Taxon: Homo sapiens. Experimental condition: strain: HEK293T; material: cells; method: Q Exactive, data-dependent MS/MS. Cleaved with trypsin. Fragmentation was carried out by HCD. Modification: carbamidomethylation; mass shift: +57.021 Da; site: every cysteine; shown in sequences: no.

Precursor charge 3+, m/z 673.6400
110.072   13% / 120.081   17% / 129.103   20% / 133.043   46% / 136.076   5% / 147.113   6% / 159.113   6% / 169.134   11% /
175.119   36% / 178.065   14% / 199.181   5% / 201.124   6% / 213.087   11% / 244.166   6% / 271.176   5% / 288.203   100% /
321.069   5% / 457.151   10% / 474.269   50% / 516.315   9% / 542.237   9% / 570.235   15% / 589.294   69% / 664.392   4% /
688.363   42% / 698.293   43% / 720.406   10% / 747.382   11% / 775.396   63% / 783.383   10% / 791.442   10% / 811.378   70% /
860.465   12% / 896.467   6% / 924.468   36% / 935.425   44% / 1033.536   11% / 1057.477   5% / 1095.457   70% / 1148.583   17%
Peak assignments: {"288.203": "y2+", "811.378": "b7+", "1095.457": "y9+", "589.294": "y5+", "775.396": "y7+", "474.269": "y4+", "133.043": "imm. C(cam)", "935.425": "y8+", "698.293": "b6+", "688.363": "y6+", "175.119": "y1+", "924.468": "b8+", "570.235": "b5+", "110.072": "imm. H", "860.465": "b8-CH4SO+", "747.382": "b7-CH4SO+", "457.151": "b4+", "783.383": "a7+", "542.237": "a5+", "896.467": "a8+", "321.069": "internal CC", "271.176": "y2-NH3+"}
Candidates, best first:
1. M[Oxidation]DGHIQLICCSVDGEIR, probability 0.99
Modifications: oxidation on M1; Theoretical neutral mass: 2017.9020 Da; Error: -1.9 ppm; Bond coverage: 12 of 16; From protein: BBSome complex member BBS2 (BBS2, Q9BXC9); Location: 299-315; Order not shown by the fragments: M1-H4, G14-E15